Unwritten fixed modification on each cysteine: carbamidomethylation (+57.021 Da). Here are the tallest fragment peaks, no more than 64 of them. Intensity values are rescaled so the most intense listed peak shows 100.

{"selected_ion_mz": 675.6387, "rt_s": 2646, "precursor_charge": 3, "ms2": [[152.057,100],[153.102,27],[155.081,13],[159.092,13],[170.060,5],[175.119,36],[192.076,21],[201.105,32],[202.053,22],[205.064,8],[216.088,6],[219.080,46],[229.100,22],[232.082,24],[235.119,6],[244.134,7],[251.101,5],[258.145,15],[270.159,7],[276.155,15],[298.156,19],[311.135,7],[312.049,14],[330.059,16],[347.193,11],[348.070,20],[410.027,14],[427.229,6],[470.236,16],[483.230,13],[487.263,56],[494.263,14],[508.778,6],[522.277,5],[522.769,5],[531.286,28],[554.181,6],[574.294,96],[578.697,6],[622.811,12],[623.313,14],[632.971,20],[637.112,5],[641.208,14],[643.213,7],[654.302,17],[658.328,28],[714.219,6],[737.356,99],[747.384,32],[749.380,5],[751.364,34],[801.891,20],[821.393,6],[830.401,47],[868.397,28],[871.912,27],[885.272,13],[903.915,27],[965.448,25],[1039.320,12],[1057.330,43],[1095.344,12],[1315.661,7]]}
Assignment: AM(ox)M(ox)GTGEAAGEDRAVQAAEK, 90%
Formula: C79H133N25O33S2; Monoisotopic mass: 2023.8939 Da; Mass error: +0.2 ppm; Share of listed intensity explained: 27%; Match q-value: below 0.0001; Taxon: Ruegeria pomeroyi
Ion assignments: {"y2": 276.155, "y3": 347.193, "y9(2+)": 494.263, "y12(2+)": 622.811, "y13": 1315.661, "y13(2+)": 658.328, "y15(2+)": 751.364, "y16(2+)": 801.891, "y17(2+)": 830.401, "y18(2+)": 903.915, "b2": 219.080, "y2-H2O": 258.145, "y4-NH3(2+)": 201.105, "y17-H2O(2+)": 821.393, "b2-CH4SO": 155.081, "parent-CH4SO(3+)": 654.302, "y12(2+) isotope": 623.313}

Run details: The study's record names Alteromonas macleodii and Ruegeria pomeroyi DSS-3. Experimental condition: strain: DSS-3; material: cells; medium: glucose + acetate. Cleavage enzyme: trypsin. Tandem mass spectra were obtained on Orbitrap Fusion.